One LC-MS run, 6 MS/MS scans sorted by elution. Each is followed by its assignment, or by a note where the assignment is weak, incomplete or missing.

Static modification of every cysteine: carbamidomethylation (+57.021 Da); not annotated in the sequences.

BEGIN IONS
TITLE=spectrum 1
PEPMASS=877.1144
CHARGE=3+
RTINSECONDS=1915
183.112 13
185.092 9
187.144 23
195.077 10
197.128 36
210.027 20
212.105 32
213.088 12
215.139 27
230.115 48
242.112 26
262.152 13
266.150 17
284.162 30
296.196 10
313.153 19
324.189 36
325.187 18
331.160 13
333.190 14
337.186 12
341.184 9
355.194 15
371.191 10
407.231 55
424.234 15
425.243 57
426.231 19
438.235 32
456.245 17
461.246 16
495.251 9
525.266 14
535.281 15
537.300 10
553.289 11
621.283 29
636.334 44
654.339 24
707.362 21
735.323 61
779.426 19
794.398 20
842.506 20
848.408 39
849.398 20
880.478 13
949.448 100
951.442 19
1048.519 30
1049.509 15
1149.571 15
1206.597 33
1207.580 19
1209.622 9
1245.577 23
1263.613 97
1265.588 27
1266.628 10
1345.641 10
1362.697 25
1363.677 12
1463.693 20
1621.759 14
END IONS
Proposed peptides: no reliable match

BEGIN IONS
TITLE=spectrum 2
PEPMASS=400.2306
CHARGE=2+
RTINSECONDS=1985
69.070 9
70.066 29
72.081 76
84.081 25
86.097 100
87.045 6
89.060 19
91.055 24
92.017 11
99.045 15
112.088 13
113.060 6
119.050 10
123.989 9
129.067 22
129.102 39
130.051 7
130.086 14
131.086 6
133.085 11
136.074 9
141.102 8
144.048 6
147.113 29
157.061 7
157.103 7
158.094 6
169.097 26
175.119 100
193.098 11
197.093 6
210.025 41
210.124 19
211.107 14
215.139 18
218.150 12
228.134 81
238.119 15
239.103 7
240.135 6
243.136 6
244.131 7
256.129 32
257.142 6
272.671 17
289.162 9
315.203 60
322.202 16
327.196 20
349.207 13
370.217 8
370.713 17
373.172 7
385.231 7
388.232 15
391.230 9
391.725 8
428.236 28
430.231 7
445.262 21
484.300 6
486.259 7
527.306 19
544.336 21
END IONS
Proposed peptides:
1. [Acetyl]-NVVGGRR | 90%
Modified residues: acetylation on the N-terminus
Elemental formula: C32H58N14O10
Theoretical neutral mass: 798.4460 Da
Protein's organism: Mus musculus
Identified fragments:
  72.08 Imm-V
  112.09 Imm-R-NH3
  129.07 a1
  157.06 b1
  158.09 y1-NH3
  175.12 y1
  228.13 a2
  238.12 b2-H2O
  239.10 b2-NH3
  256.13 b2
  272.67 y5^2
  322.20 y6^2
  391.23 precursor-H2O^2
  428.24 y4-NH3
  445.26 y4
  527.31 y5-NH3
  544.34 y5

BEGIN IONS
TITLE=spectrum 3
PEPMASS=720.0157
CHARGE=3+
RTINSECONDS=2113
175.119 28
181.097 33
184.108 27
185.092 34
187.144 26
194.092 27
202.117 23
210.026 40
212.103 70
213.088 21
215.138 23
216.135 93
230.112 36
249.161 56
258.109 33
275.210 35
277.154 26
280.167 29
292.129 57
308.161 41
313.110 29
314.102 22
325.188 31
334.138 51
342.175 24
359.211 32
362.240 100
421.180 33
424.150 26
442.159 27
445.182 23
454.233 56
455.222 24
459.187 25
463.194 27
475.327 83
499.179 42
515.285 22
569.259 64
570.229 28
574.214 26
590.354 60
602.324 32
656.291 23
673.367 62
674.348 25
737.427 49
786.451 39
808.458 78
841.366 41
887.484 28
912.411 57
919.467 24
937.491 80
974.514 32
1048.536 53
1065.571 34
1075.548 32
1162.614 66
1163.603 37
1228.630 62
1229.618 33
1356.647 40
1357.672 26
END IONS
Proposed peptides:
1. QTIENSQ[Deamidated]GAYQEAFDISKK | 35%
2. QTIENSQGAYQ[Deamidated]EAFDISKK | 15%
3. QTIEN[Deamidated]SQGAYQEAFDISKK | 10%
The peaks do not settle the modification site.
Identified fragments for the first candidate:
  202.12 a2
  212.10 b2-H2O
  213.09 b2-NH3
  216.14 internal SK
  230.11 b2
  258.11 internal QE
  275.21 y2
  292.13 internal YQ
  325.19 b3-H2O
  362.24 y3
  454.23 b4-H2O
  455.22 b4-NH3
  475.33 y4
  569.26 b5-NH3
  590.35 y5
  656.29 b6-NH3
  737.43 y6
  808.46 y7
  841.37 b8-H2O
  912.41 b9-H2O
  937.49 y8
  1048.54 y9-NH3
  1065.57 y9
  1228.63 y10

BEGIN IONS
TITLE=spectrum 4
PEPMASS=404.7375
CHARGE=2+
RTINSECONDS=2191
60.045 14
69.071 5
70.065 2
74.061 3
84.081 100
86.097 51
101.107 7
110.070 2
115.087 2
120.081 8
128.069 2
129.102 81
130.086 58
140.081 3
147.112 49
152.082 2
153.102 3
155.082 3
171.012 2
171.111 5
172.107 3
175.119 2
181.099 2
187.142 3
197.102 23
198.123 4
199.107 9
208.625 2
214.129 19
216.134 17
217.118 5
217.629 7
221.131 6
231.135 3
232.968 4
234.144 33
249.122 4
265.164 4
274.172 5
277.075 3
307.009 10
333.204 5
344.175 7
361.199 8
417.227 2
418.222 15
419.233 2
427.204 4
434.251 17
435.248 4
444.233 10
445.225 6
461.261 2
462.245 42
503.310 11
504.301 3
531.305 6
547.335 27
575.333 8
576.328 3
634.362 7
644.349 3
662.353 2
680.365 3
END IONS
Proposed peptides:
1. RAIYASK | 50%
2. GRFTISK | 25%
The evidence is split between these peptides.
Identified fragments for the first candidate:
  60.05 Imm-S
  84.08 Imm-K-NH3
  86.10 Imm-L/I
  101.11 Imm-K
  129.10 y1-H2O
  130.09 y1-NH3
  147.11 y1
  216.13 y2-H2O
  217.12 y2-NH3
  234.14 y2
  504.30 b4
  547.34 a5
  575.33 b5
  634.36 y6-H2O
  644.35 b6-H2O
  662.35 b6

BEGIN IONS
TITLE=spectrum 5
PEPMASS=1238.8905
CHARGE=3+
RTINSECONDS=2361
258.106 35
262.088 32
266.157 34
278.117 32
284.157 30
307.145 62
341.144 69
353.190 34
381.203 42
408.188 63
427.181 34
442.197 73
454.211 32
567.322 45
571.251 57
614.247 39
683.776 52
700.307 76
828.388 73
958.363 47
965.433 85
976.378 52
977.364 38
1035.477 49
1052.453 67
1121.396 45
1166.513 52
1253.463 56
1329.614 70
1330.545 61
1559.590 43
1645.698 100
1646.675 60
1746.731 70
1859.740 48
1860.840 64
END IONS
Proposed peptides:
1. TPQN[Deamidated]SADCTYNLSSTLTLTSTQYNSHKEYTCK | 50%
2. TPQNSADCTYN[Deamidated]LSSTLTLTSTQYNSHKEYTCK | 20%
3. TPQ[Deamidated]NSADCTYNLSSTLTLTSTQYNSHKEYTCK | 15%
The peaks do not settle the modification site.
Identified fragments for the first candidate:
  266.16 internal HK
  307.15 y2
  341.14 internal PQN[Deamidated]
  353.19 internal SHK
  408.19 y3
  442.20 b4
  571.25 y4
  700.31 y5
  828.39 y6
  958.36 b9-H2O
  965.43 y7
  976.38 b9
  1121.40 b10-H2O
  1166.51 y9
  1253.46 b11
  1329.61 y10
  1645.70 y13
  1746.73 y14

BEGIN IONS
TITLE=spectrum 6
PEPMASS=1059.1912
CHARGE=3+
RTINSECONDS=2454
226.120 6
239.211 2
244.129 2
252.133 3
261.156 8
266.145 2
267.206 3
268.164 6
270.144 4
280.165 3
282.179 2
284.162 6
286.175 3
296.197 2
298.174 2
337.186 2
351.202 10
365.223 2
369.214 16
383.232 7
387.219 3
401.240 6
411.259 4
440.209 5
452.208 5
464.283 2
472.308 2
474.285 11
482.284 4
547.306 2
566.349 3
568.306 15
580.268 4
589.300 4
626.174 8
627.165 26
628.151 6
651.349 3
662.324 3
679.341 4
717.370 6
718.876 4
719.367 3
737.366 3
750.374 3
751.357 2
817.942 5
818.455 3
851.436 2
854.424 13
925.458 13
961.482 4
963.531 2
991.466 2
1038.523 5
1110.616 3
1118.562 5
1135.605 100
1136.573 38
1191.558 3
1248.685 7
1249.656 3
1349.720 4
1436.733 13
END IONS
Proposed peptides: none found

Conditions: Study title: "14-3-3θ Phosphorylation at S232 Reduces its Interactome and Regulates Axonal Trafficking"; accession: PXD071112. Origin (species): Mus musculus. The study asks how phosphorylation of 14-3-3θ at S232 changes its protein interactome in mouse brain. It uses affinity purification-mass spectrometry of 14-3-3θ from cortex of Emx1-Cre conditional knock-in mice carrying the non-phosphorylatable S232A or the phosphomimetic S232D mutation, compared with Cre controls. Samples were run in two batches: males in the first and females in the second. Sample conditions: material: cerebral cortex; genotype: Cre control; sex: female; time: 3 months of age; extract: anti-14-3-3θ immunoprecipitation. Enzyme used for proteolysis: trypsin. MS2 spectra: HCD, acquired on LTQ Orbitrap Velos.